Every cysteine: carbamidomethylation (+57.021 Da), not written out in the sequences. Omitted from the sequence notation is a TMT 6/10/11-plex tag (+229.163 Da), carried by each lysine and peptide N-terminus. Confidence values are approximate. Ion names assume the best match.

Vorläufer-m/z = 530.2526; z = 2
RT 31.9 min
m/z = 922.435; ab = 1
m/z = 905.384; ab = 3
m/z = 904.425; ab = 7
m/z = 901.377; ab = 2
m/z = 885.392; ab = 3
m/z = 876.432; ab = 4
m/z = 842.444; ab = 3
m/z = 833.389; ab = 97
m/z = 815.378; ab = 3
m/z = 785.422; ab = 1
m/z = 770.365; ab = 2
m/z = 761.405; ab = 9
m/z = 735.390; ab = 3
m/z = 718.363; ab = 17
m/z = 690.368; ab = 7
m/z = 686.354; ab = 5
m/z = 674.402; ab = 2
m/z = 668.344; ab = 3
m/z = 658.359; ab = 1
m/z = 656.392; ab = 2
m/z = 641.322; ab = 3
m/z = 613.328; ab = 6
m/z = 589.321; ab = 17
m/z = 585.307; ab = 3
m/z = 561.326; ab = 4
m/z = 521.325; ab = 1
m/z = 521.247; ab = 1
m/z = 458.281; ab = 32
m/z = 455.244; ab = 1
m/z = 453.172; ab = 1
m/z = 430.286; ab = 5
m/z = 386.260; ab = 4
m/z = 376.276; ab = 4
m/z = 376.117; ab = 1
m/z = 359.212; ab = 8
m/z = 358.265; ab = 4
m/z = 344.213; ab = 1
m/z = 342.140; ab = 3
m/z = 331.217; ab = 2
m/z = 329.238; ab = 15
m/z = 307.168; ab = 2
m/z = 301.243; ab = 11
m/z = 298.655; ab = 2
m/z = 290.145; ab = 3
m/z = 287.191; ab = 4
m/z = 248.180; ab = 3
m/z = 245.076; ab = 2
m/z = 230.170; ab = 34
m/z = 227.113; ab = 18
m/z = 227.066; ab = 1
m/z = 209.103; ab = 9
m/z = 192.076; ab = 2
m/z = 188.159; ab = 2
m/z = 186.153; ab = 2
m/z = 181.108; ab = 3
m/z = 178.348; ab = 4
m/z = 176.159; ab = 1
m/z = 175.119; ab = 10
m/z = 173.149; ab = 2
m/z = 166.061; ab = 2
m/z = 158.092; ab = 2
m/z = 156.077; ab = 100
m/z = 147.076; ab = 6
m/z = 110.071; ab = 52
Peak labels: y1 (156.08), y2 (227.11), y3 (342.14), b1 (329.24), b2 (458.28), b3 (589.32), b4 (718.36), b5 (833.39), b6 (904.43), y2-H2O (209.10), y4-H2O (453.17), b5-H2O (815.38), a1 (301.24), a2 (430.29), a3 (561.33), a4 (690.37), a6 (876.43), p-H2O++ (521.25), internal ED-H2O (227.07), internal ED (245.08), internal MED (376.12), immonium H (110.07), cleaved tag (230.17)
Plausible peptides:
#1 VEMEDAH - 0.99
Precursor mass error: +0.1 ppm | Bonds covered: 6 of 6 | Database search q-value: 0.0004 | Order taken from the database: none

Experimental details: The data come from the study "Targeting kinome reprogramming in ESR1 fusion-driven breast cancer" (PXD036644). The study's record names Homo sapiens and Mus musculus. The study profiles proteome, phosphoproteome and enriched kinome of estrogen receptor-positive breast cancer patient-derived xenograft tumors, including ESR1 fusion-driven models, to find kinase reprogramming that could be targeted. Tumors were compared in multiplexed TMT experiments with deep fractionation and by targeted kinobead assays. Sample details: material: patient-derived xenograft tumor; clinical group: ER-positive breast cancer; fraction: 04. Digestion enzyme: trypsin. MS/MS on LTQ Orbitrap, fragmentation by HCD.